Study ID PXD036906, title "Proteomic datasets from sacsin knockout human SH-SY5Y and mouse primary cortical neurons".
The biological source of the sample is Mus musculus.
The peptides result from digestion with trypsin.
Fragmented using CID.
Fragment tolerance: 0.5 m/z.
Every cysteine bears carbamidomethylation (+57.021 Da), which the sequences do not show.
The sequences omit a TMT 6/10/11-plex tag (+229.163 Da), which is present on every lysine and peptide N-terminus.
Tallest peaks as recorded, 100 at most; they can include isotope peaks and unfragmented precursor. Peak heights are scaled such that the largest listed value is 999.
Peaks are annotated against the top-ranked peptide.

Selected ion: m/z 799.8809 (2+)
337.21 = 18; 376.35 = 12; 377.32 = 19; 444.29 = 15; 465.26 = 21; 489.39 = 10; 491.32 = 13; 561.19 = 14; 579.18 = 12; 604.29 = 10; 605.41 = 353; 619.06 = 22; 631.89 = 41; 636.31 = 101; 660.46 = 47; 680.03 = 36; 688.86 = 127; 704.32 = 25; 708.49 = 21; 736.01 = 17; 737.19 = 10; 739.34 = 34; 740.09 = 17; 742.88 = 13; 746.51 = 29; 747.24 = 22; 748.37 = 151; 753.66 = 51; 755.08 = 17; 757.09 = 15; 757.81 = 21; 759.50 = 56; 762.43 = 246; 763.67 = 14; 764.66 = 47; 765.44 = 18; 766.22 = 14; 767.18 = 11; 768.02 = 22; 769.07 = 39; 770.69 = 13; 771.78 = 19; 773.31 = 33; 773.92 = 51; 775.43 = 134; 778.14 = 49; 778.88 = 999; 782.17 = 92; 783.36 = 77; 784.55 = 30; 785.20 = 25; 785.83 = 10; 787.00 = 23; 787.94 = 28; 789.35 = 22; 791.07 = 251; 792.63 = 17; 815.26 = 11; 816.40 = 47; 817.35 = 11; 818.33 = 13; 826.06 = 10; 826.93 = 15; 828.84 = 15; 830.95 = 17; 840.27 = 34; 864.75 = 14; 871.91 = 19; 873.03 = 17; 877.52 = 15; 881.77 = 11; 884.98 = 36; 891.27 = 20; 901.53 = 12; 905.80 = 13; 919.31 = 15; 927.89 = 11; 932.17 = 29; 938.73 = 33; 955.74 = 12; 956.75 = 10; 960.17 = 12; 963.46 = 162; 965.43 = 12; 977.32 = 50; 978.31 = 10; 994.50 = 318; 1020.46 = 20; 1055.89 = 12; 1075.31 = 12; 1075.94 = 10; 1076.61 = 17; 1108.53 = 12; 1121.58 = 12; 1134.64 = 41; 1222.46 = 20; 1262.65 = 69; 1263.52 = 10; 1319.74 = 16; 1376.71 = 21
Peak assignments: y5 at 465.26, y7 at 636.31, y9 at 840.27, y11 at 994.50, b4 at 605.41, b6 at 759.50, b7 at 816.40, b8 at 963.46, b10 at 1134.64, b11 at 1262.65, b13 at 1376.71, prec-H2O++ at 791.07, b7 iso1 at 817.35, b11 iso1 at 1263.52
Call: FGGNPGGFGNQGGFG (0.99)
Mods: only the fixed ones | Elemental formula: C69[13C]4H100N19[15N]O21 | Theoretical neutral mass: 1597.7476 Da | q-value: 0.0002 | Protein: TAR DNA-binding protein 43 (Tardbp, Q921F2) | Protein's organism: Mus musculus | Order not shown by the fragments: F1-N4, P5-G6, G9-N10, F14-G15